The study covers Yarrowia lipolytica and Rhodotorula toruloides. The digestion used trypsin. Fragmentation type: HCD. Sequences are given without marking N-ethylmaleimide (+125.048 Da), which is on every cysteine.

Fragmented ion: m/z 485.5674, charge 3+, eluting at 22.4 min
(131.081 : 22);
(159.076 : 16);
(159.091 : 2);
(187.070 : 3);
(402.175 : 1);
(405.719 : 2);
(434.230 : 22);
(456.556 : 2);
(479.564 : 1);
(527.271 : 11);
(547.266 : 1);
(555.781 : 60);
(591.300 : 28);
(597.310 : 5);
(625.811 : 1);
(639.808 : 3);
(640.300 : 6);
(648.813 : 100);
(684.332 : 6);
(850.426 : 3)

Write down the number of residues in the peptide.
Peptide length = 15 residues.

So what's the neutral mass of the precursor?
A neutral mass of 1453.680 Da follows from (m/z − 1.00728) × 3.

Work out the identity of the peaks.
a2 at 131.081 | b2 at 159.076 | immonium W at 159.091 | AD internal at 187.070 | y8^2+ at 405.719 | y9^2+ at 434.230 | y14^3+ at 456.556 | precursor-H2O^3+ at 479.564 | y10^2+ at 527.271 | y11-NH3^2+ at 547.266 | y11^2+ at 555.781 | y12^2+ at 591.300 | y6 at 597.310 | y13-H2O^2+ at 639.808 | y13-NH3^2+ at 640.300 | y13^2+ at 648.813 | y14^2+ at 684.332 | y9-NH3 at 850.426

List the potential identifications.
SADAGWGGRPGGNPR
Match probability: 0.99